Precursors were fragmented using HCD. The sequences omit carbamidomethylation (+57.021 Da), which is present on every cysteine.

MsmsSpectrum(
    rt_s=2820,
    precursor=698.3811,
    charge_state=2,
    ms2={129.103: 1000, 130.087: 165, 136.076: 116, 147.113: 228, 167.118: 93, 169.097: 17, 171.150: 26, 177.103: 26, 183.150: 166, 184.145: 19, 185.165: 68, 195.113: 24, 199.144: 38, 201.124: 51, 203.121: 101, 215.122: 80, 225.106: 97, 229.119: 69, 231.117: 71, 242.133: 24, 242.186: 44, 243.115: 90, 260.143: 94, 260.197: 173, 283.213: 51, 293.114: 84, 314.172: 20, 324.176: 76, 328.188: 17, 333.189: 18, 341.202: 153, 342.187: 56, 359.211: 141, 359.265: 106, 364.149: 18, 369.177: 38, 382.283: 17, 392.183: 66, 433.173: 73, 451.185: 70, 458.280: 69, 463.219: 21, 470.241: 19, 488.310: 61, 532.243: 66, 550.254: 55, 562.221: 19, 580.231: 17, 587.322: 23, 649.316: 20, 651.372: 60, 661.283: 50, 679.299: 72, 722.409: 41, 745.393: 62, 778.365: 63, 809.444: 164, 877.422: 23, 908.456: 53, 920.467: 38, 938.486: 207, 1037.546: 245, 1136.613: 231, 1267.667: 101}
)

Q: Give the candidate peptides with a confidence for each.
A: KMVVESAYEVIK
Probability correct: 0.99
Could also be: none close

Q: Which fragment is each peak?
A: y(1)-H2O = 129.103, y(9) = 1037.546, y(10) = 1136.613, y(1) = 147.113, y(8) = 938.486, y(2) = 260.197, y(1)-NH3 = 130.087, y(7) = 809.444, b(3)-H2O = 341.202, b(3) = 359.211, immonium Y = 136.076, y(3) = 359.265, int. MV-CO = 203.121, y(11) = 1267.667, b(2) = 260.143, b(2)-NH3 = 243.115, int. YE = 293.114, int. MV = 231.117, int. ESAY = 451.185, int. VE = 229.119, b(4) = 458.280, int. YEV = 392.183, b(7) = 745.393, y(4) = 488.310, y(5) = 651.372, b(3)-NH3 = 342.187, b(8) = 908.456, int. VE-CO = 201.124, y(2)-H2O = 242.186, y(6) = 722.409, y(8)-H2O = 920.467, int. VV = 199.144, int. VV-CO = 171.150, b(2)-H2O = 242.133, b(5) = 587.322, int. AYEV = 463.219, int. AYE = 364.149, int. VVE = 328.188

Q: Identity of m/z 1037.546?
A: m/z 1037.546 is assigned as y(9), that is, the last 9 residues (VESAYEVIK), charge 1+.

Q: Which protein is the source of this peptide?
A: L-lactate dehydrogenase B chain (LDHB, P07195), residues 233 to 244.

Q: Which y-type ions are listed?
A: y1, y2, y3, y4, y5, y6, y7, y8, y9, y10 and y11.

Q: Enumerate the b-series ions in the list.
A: b2, b3, b4, b5, b7 and b8.